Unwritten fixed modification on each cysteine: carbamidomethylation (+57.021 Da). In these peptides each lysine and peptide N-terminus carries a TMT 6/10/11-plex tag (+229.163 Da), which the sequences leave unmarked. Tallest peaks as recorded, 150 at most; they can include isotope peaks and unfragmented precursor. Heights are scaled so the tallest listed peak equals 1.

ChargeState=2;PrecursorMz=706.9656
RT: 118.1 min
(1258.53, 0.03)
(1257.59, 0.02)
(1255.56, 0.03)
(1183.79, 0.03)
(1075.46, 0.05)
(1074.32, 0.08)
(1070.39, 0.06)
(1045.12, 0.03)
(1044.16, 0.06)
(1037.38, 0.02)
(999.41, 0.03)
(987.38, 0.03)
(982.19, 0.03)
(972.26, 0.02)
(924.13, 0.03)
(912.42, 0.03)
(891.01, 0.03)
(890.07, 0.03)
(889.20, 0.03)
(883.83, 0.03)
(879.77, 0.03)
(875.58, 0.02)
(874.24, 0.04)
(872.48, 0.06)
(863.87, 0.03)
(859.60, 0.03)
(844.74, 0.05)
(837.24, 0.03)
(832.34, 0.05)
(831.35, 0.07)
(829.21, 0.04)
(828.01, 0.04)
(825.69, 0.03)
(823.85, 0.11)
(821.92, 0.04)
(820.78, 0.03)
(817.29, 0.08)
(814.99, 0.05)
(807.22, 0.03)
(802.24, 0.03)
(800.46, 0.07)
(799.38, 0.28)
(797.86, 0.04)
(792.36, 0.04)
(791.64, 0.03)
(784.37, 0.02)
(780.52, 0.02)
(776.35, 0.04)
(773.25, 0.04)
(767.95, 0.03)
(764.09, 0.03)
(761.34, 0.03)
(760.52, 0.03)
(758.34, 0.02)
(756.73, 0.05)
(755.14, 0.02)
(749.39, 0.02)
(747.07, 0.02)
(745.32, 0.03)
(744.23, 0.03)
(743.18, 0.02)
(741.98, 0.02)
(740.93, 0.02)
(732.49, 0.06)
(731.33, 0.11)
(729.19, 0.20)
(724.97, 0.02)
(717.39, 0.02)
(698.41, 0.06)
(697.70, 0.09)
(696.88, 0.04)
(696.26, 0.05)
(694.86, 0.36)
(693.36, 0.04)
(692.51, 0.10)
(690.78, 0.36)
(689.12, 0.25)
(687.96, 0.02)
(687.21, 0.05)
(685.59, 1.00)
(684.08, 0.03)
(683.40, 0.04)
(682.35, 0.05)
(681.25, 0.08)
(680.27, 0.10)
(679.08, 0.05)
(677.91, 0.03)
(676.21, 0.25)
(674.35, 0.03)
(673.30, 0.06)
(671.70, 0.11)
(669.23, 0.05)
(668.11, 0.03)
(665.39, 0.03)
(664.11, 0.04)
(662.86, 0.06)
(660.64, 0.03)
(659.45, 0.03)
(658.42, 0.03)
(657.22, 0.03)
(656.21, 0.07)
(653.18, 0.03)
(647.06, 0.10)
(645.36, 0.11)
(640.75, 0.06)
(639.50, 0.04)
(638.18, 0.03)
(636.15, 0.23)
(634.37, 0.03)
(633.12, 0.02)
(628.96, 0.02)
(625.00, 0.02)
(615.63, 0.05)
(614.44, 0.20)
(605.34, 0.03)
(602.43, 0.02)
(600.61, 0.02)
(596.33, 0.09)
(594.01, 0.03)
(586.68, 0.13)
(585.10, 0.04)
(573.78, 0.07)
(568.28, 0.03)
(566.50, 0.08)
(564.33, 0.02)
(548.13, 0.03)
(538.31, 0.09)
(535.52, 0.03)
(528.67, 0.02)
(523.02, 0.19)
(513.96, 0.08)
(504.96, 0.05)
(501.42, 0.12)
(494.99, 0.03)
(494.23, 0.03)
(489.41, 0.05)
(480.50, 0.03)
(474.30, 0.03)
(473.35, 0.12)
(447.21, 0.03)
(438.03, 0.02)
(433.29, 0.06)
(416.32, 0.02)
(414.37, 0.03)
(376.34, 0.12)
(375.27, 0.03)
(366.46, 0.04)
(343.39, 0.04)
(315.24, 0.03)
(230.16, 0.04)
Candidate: LASLPGGVLK
Match confidence: confident, 99%
PTMs: only the fixed ones; Chemical formula: C60[13C]8H119N13[15N]2O16; Cleavages seen: 6 of 9; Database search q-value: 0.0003; Source protein: G protein-regulated inducer of neurite outgrowth 3 (GPRIN3, Q6ZVF9); Residues whose order the peaks leave open: L1-A2, P5-G6, G7-V8
Fragment annotation:
685.59 y5-NH3+
799.38 y6+
614.44 b4+
473.35 a3+
376.34 y1+
501.42 b3+
645.36 y4+
596.33 b4-H2O+
800.46 y6+ isotope
489.41 y2+
615.63 b4+ isotope
414.37 b2+
315.24 a1+

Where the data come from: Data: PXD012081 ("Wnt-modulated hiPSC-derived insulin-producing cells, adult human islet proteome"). The sample originates from Homo sapiens. Conditions of this sample: run type: fraction series; material: hiPSC-derived pancreatic endocrine cells and adult pancreatic islets (mixed in TMT pool); extract: basic pH reversed-phase peptide fraction. Protease: trypsin. Instrument = Orbitrap Fusion; fragmentation = CID. MS2 resolution: low (0.5 m/z tolerance).